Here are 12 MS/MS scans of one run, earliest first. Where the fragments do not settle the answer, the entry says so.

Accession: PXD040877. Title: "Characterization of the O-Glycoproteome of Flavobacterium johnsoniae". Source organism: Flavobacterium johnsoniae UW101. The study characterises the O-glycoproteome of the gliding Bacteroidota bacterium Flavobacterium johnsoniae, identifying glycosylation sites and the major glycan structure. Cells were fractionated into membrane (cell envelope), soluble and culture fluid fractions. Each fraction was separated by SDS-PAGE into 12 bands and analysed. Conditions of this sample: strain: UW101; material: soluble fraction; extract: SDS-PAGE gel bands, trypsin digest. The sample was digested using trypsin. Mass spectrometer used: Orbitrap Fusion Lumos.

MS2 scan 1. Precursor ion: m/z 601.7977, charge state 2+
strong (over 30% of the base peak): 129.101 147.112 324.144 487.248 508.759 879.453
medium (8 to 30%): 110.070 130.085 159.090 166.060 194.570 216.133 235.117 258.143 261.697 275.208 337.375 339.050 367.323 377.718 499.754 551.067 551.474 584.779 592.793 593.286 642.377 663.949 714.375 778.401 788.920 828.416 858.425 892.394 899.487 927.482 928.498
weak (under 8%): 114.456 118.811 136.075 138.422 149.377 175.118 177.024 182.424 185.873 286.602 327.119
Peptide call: WHTYKPNEK (prob. 0.90)
Molecular formula: C56H79N15O15 | Precursor error: -5.9 ppm | Taxon: Flavobacterium johnsoniae | Precursor neutral mass: 1201.581 Da | Order not fixed by the main ion series: Y4-K5, P6-E8
Peak assignments:
* 110.070 = immonium H
* 129.101 = y1-H2O
* 130.085 = y1-NH3
* 136.075 = immonium Y
* 147.112 = y1
* 159.090 = immonium W
* 258.143 = y2-H2O
* 324.144 = b2
* 487.248 = y4
* 499.754 = y8-H2O++
* 508.759 = y8++
* 592.793 = prec-H2O++
* 593.286 = prec-NH3++
* 778.401 = y6
* 879.453 = y7

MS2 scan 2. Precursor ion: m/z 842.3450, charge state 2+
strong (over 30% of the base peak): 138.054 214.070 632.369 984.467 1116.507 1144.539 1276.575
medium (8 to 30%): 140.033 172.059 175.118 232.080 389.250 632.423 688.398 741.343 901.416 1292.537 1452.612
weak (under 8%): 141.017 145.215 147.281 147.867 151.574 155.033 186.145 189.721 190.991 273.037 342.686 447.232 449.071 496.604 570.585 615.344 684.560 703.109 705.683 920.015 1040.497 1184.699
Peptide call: unknown
Precursor neutral mass: 1682.675 Da

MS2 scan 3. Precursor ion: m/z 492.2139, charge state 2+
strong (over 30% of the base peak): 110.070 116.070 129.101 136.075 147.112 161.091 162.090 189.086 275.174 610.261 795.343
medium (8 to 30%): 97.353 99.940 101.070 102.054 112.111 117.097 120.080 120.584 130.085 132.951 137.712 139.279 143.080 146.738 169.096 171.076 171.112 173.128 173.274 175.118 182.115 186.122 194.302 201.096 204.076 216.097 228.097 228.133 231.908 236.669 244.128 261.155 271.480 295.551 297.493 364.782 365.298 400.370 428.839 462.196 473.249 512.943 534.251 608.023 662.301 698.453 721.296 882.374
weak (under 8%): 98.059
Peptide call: TSNFEEEK (prob. 0.45)
Precursor neutral mass: 982.413 Da
Peak assignments:
* 102.054 = immonium E
* 120.080 = immonium F
* 129.101 = y1-H2O
* 130.085 = y1-NH3
* 147.112 = y1
* 161.091 = a2
* 171.076 = b2-H2O
* 189.086 = b2
* 534.251 = y4
* 795.343 = y6
* 882.374 = y7

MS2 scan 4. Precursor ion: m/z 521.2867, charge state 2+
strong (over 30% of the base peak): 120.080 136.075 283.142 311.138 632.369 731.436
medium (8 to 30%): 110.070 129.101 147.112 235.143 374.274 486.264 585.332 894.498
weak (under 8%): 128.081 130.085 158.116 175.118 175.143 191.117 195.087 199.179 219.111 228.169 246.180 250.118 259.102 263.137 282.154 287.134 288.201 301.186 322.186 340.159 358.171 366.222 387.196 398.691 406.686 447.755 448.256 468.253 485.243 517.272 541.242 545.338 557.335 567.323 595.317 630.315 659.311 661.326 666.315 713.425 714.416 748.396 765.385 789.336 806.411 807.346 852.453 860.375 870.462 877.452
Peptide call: not identified
Precursor neutral mass: 1040.559 Da

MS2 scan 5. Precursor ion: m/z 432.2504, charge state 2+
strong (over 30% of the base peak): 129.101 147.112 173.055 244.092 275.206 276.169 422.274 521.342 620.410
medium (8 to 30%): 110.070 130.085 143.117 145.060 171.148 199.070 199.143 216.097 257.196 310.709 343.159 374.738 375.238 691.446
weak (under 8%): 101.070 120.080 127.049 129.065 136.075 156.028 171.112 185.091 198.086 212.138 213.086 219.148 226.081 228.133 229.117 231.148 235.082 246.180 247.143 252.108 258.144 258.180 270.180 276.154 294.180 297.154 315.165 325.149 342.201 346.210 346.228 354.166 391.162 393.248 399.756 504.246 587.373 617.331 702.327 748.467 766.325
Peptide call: IDNVKFK (prob. 0.30); DINVKFK (prob. 0.15)
Two adjacent residues could be the other way round.
Precursor neutral mass: 862.486 Da
Peak assignments (top candidate):
* 120.080 = immonium F
* 129.101 = y1-H2O
* 130.085 = y1-NH3
* 147.112 = y1
* 229.117 = b2
* 276.169 = y2-H2O
* 294.180 = y2
* 315.165 = a3
* 325.149 = b3-H2O
* 343.159 = b3
* 375.238 = internal VKF
* 422.274 = y3
* 521.342 = y4

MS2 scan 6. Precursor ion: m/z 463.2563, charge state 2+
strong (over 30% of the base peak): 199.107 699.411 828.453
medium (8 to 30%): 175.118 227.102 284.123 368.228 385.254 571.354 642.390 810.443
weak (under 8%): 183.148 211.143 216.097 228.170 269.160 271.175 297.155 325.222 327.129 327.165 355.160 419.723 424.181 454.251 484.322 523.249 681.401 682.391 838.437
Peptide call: QSPELPVR (prob. 0.50)
Precursor neutral mass: 924.498 Da
Peak assignments:
* 175.118 = y1
* 216.097 = b2
* 424.181 = b4-H2O
* 454.251 = prec-H2O++
* 484.322 = y4

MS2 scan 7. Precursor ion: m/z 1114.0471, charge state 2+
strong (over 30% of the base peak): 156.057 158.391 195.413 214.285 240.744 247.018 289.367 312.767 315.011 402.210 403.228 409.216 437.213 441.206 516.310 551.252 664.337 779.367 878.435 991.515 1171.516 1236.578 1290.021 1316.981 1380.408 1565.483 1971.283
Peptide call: none found
Precursor neutral mass: 2226.080 Da

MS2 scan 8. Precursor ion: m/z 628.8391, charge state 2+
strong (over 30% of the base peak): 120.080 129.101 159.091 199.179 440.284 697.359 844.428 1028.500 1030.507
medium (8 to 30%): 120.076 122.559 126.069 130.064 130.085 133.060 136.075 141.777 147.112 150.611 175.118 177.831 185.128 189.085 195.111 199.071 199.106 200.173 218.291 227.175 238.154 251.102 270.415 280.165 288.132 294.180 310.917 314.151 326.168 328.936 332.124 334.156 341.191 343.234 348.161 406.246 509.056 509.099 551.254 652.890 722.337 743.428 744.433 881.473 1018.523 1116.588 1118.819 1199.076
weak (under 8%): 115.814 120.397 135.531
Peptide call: LLWFINEGHK (prob. 0.85)
Molecular formula: C61H89N15O14 | Precursor error: -6.1 ppm | Taxon: Flavobacterium johnsoniae | Precursor neutral mass: 1255.664 Da | Order not fixed by the main ion series: I5-E7, G8-H9
Peak assignments:
* 120.080 = immonium F
* 129.101 = y1-H2O
* 130.085 = y1-NH3
* 147.112 = y1
* 159.091 = immonium W
* 199.179 = a2
* 227.175 = b2
* 341.191 = y3
* 697.359 = y6
* 844.428 = y7
* 1030.507 = y8

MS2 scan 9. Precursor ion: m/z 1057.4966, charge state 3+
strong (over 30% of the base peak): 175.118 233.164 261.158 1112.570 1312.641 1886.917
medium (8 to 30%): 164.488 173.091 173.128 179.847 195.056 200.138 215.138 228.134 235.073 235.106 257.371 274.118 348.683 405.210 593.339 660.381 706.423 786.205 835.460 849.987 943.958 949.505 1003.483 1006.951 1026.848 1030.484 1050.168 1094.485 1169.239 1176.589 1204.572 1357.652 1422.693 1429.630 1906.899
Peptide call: FIEENDLNTAHPEYGKAEYNEILASFR (prob. 0.90)
Molecular formula: C142H208N36O47 | Precursor error: -9.9 ppm | Taxon: Flavobacterium johnsoniae | Precursor neutral mass: 3169.468 Da | Order not fixed by the main ion series: F1-I2, E3-H11, P12-K16, A17-E18, L23-F26
Peak assignments:
* 173.091 = internal TA
* 175.118 = y1
* 200.138 = internal KA
* 228.134 = internal LN
* 233.164 = a2
* 235.106 = internal SF
* 261.158 = b2
* 593.339 = y5
* 706.423 = y6
* 835.460 = y7
* 943.958 = y16++
* 949.505 = y8
* 1003.483 = y17-H2O++
* 1112.570 = y9
* 1312.641 = y11
* 1886.917 = y16

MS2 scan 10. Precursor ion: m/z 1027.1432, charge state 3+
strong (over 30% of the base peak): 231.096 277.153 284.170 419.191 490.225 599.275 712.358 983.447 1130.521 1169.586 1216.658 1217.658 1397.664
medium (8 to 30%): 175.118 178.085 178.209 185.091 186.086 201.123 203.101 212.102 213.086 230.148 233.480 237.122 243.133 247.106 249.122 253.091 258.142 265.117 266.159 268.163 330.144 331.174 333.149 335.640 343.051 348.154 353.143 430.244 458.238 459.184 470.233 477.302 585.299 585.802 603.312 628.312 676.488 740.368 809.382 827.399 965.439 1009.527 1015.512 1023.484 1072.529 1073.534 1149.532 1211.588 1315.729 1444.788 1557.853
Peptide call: no peptide assigned
Precursor neutral mass: 3078.408 Da

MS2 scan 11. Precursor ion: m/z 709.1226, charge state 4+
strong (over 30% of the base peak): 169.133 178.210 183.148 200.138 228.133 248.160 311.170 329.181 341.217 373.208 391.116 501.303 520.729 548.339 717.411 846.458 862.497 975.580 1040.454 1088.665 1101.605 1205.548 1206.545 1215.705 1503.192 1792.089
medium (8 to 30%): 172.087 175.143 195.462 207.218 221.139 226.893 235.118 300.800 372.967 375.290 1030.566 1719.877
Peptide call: no peptide assigned
Precursor neutral mass: 2832.461 Da

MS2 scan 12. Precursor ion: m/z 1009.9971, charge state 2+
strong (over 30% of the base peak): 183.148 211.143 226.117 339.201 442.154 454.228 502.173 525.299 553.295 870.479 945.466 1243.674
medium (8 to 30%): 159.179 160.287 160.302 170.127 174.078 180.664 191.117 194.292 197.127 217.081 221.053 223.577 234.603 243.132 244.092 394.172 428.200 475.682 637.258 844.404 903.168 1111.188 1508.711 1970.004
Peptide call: no peptide assigned
Precursor neutral mass: 2017.980 Da